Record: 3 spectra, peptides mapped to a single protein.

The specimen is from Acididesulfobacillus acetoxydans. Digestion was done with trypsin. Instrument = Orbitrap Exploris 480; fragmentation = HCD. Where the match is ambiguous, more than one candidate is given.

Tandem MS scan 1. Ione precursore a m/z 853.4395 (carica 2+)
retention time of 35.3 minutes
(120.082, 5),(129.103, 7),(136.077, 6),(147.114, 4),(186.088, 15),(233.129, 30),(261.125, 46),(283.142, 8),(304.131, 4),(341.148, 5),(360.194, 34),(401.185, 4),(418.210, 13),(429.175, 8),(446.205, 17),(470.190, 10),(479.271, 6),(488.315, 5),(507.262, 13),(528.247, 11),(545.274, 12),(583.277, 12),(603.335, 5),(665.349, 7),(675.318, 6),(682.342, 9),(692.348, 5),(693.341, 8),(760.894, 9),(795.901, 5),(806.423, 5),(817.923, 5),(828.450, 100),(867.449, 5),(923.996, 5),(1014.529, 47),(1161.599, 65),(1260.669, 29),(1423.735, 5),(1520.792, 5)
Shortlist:
* ANPYVFWPQDEIVK (0.99)
Peak identities:
* 828.450 = y7
* 1161.599 = y9
* 1014.529 = y8
* 261.125 = internal PY
* 360.194 = internal PYV
* 233.129 = internal PY-CO
* 1260.669 = y10
* 446.205 = b4
* 186.088 = b2
* 418.210 = a4
* 507.262 = internal PYVF
* 545.274 = b5
* 583.277 = internal PQDEI
* 528.247 = b5-NH3
* 470.190 = internal PQDE
* 682.342 = internal PQDEIV
* 760.894 = y12 2+
* 283.142 = b3
* 429.175 = b4-NH3
* 693.341 = internal PYVFW
* 129.103 = y1-H2O
* 675.318 = b6-NH3
* 136.077 = imm(Y)
* 488.315 = y4
* 1423.735 = y11
* 817.923 = y13 2+
* 341.148 = internal PQD
* 1520.792 = y12
* 603.335 = y5
* 692.348 = b6
* 120.082 = imm(F)
* 147.114 = y1

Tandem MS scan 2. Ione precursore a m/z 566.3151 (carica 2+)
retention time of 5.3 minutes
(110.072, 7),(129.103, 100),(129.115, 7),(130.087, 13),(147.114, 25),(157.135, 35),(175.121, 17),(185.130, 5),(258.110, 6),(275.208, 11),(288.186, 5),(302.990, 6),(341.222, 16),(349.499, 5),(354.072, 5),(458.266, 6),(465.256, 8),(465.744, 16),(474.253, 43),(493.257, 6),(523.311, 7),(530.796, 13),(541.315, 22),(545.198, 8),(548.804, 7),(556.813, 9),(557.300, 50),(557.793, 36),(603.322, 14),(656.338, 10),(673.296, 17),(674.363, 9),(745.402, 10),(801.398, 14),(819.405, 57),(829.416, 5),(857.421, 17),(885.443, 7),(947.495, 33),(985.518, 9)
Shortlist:
* ALKYDHEKK (0.99)
Peak identities:
* 129.103 = y1-H2O
* 819.405 = y6
* 557.300 = precursor-H2O 2+
* 474.253 = y7 2+
* 557.793 = precursor-NH3 2+
* 157.135 = a2
* 947.495 = y7
* 147.114 = y1
* 541.315 = y4
* 857.421 = b7
* 465.744 = y7-NH3 2+
* 801.398 = y6-H2O
* 130.087 = y1-NH3
* 530.796 = y8 2+
* 275.208 = y2
* 656.338 = y5
* 985.518 = b8
* 545.198 = internal YDHE
* 465.256 = y7-H2O 2+
* 110.072 = imm(H)
* 523.311 = y4-H2O
* 493.257 = b8 2+
* 185.130 = b2

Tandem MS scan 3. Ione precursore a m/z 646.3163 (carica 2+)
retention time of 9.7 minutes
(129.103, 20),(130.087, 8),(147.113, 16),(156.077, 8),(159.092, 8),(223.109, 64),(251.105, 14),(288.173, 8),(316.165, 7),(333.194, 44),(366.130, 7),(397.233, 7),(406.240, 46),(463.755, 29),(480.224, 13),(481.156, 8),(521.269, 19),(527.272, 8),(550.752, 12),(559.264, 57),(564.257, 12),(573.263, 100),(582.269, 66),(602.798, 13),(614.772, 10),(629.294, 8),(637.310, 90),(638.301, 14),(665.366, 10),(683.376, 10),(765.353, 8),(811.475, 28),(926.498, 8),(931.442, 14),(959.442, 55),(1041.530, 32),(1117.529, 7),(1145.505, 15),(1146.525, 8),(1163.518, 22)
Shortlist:
* SYDDKRGHWK (0.99)
Peak identities:
* 573.263 = b9 2+
* 637.310 = precursor-H2O 2+
* 223.109 = a2
* 959.442 = b8
* 406.240 = y6 2+
* 333.194 = y2
* 1041.530 = y8
* 463.755 = y7 2+
* 811.475 = y6
* 129.103 = y1-H2O
* 521.269 = y8 2+
* 147.113 = y1
* 1145.505 = b9
* 931.442 = a8
* 251.105 = b2
* 602.798 = y9 2+
* 480.224 = b8 2+
* 564.257 = b9-H2O 2+
* 683.376 = y5
* 481.156 = b4
* 926.498 = y7
* 527.272 = y4
* 130.087 = y1-NH3
* 159.092 = imm(W)
* 765.353 = b6
* 366.130 = b3
* 316.165 = y2-NH3
* 1117.529 = a9

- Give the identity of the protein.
  Sulfite reductase (NADPH) (DEACI_0668, A0A8S0W6P1).

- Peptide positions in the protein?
  SYDDKRGHWK (44-53), ALKYDHEKK (259-267), ANPYVFWPQDEIVK (382-395).

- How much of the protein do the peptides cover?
  Coverage by residue: 33 of 395 (8%).